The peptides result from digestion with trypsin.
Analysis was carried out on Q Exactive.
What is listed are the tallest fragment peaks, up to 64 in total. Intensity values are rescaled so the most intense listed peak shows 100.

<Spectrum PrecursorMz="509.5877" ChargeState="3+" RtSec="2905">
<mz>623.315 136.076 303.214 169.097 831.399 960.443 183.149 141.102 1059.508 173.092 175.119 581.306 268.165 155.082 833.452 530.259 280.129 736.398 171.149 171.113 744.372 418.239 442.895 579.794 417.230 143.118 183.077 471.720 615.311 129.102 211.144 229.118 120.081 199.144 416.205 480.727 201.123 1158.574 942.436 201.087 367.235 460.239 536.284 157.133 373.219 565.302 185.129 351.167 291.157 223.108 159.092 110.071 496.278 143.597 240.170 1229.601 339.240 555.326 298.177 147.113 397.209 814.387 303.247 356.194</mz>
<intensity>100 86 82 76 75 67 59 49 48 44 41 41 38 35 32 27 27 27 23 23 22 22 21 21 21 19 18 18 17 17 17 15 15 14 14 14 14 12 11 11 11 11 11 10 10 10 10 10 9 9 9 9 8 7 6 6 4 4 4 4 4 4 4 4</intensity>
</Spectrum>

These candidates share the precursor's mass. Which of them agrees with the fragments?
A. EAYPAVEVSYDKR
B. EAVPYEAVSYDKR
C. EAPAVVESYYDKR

The answer is C.

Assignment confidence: 99%
Identified fragments:
175.119: y1
303.214: y2
418.239: y3
581.306: y4
291.157: y4^2
744.372: y5
831.399: y6
416.205: y6^2
960.443: y7
480.727: y7^2
1059.508: y8
530.259: y8^2
1158.574: y9
579.794: y9^2
1229.601: y10
615.311: y10^2
442.895: y11^3
201.087: b2
143.597: y2-NH3^2
942.436: y7-H2O
471.720: y7-H2O^2
183.077: b2-H2O
280.129: b3-H2O
351.167: b4-H2O
173.092: a2
141.102: int(AP-CO)
143.118: int(AV-CO)
169.097: int(AP)
171.113: int(AV)
171.149: int(VV-CO)
199.144: int(VV)
201.123: int(VE-CO)
229.118: int(VE)
268.165: int(PAV)
367.235: int(PAVV)
496.278: int(PAVVE)
136.076: imm. Y